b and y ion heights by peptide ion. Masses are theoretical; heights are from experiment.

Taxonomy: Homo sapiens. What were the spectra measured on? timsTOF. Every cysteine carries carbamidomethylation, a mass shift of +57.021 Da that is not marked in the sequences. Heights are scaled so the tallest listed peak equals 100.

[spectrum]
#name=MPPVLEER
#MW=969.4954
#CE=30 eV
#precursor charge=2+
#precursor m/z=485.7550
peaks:
• mz 425.222, I 44, assignment b4
• mz 433.204, I 97, assignment y3
• mz 546.288, I 100, assignment y4
• mz 645.357, I 58, assignment y5
• mz 742.409, I 91, assignment y6
• mz 796.391, I 24, assignment b7
• mz 839.462, I 44, assignment y7

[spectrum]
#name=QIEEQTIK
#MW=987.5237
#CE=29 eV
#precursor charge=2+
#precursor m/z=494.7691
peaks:
• mz 489.303, I 5, assignment y4
• mz 500.235, I 58, assignment b4
• mz 618.346, I 100, assignment y5
• mz 628.294, I 73, assignment b5
• mz 729.341, I 30, assignment b6
• mz 747.388, I 95, assignment y6
• mz 860.472, I 27, assignment y7

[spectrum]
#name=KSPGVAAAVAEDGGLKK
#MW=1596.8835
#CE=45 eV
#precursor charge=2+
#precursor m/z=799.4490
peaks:
• mz 275.208, I 68, assignment y2
• mz 502.335, I 100, assignment y5
• mz 611.351, I 10, assignment b7
• mz 682.388, I 33, assignment b8
• mz 746.404, I 63, assignment y7
• mz 781.457, I 45, assignment b9
• mz 817.441, I 38, assignment y8
• mz 852.494, I 41, assignment b10
• mz 916.510, I 64, assignment y9
• mz 987.547, I 50, assignment y10
• mz 1058.584, I 29, assignment y11
• mz 1096.563, I 37, assignment b12
• mz 1129.621, I 35, assignment y12
• mz 1210.606, I 29, assignment b14

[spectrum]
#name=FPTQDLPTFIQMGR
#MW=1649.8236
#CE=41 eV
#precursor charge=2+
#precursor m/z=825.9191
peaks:
• mz 245.128, I 50, assignment b2
• mz 363.181, I 71, assignment y3
• mz 474.235, I 44, assignment b4
• mz 491.239, I 25, assignment y4
• mz 589.262, I 44, assignment b5
• mz 604.324, I 25, assignment y5
• mz 702.346, I 45, assignment b6
• mz 751.392, I 40, assignment y6
• mz 852.440, I 18, assignment y7
• mz 949.492, I 100, assignment y8
• mz 1047.515, I 34, assignment b9
• mz 1062.576, I 20, assignment y9
• mz 1177.603, I 37, assignment y10
• mz 1406.710, I 21, assignment y12
• mz 1419.698, I 26, assignment b12

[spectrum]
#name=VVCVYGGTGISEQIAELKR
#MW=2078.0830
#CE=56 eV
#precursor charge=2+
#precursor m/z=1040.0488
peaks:
• mz 359.175, I 100, assignment b3
• mz 416.298, I 26, assignment y3
• mz 458.243, I 63, assignment b4
• mz 545.341, I 60, assignment y4
• mz 616.378, I 68, assignment y5
• mz 621.307, I 74, assignment b5
• mz 729.462, I 78, assignment y6
• mz 857.520, I 38, assignment y7
• mz 1006.503, I 53, assignment b10
• mz 1073.595, I 42, assignment y9
• mz 1243.700, I 46, assignment y11
• mz 1401.770, I 18, assignment y13
• mz 1458.791, I 24, assignment y14

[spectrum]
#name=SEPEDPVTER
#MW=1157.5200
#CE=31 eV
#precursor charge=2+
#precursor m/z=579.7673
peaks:
• mz 405.209, I 37, assignment y3
• mz 504.278, I 26, assignment y4
• mz 601.330, I 100, assignment y5
• mz 716.357, I 33, assignment y6
• mz 845.400, I 19, assignment y7
• mz 855.373, I 17, assignment b8
• mz 942.453, I 64, assignment y8

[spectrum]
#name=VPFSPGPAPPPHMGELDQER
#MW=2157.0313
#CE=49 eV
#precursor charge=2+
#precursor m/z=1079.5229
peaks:
• mz 432.220, I 77, assignment y3
• mz 660.331, I 26, assignment y5
• mz 753.393, I 100, assignment b8
• mz 1405.653, I 34, assignment y12
• mz 1573.743, I 15, assignment y14

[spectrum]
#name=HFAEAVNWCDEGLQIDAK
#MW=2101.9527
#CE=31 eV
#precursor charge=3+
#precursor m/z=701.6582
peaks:
• mz 218.150, I 56, assignment y2
• mz 285.135, I 47, assignment b2
• mz 333.177, I 50, assignment y3
• mz 344.205, I 63, assignment y6++
• mz 356.172, I 66, assignment b3
• mz 385.185, I 88, assignment b7++
• mz 446.261, I 28, assignment y4
• mz 478.225, I 69, assignment b8++
• mz 485.214, I 33, assignment b4
• mz 556.251, I 40, assignment b5
• mz 558.240, I 44, assignment b9++
• mz 574.320, I 65, assignment y5
• mz 574.766, I 72, assignment y10++
• mz 655.320, I 93, assignment b6
• mz 667.806, I 64, assignment y11++
• mz 687.404, I 15, assignment y6
• mz 708.786, I 51, assignment b12++
• mz 724.827, I 86, assignment y12++
• mz 744.425, I 74, assignment y7
• mz 769.363, I 100, assignment b7
• mz 873.468, I 22, assignment y8
• mz 955.442, I 56, assignment b8
• mz 988.495, I 48, assignment y9
• mz 1115.473, I 33, assignment b9
• mz 1148.525, I 60, assignment y10
• mz 1334.604, I 22, assignment y11
• mz 1416.564, I 26, assignment b12

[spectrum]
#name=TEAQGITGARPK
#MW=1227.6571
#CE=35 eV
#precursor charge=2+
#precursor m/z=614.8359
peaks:
• mz 231.098, I 30, assignment b2
• mz 302.135, I 34, assignment b3
• mz 400.267, I 72, assignment y3
• mz 430.193, I 48, assignment b4
• mz 471.304, I 47, assignment y4
• mz 487.215, I 42, assignment b5
• mz 528.325, I 85, assignment y5
• mz 629.373, I 100, assignment y6
• mz 742.457, I 38, assignment y7
• mz 799.478, I 83, assignment y8
• mz 927.537, I 57, assignment y9
• mz 985.506, I 46, assignment b10
• mz 998.574, I 81, assignment y10

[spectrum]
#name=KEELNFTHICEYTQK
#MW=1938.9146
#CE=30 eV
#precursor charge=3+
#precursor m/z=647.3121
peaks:
• mz 376.219, I 95, assignment y3
• mz 387.187, I 46, assignment b3
• mz 500.248, I 52, assignment b8++
• mz 500.271, I 17, assignment b4
• mz 539.282, I 62, assignment y4
• mz 539.753, I 50, assignment y8++
• mz 636.806, I 62, assignment b10++
• mz 668.325, I 49, assignment y5
• mz 720.832, I 49, assignment y11++
• mz 761.383, I 49, assignment b6
• mz 777.375, I 30, assignment y12++
• mz 828.356, I 20, assignment y6
• mz 833.383, I 100, assignment b13++
• mz 841.896, I 58, assignment y13++
• mz 862.430, I 27, assignment b7
• mz 897.412, I 39, assignment b14++
• mz 906.417, I 58, assignment y14++
• mz 941.440, I 41, assignment y7
• mz 999.489, I 24, assignment b8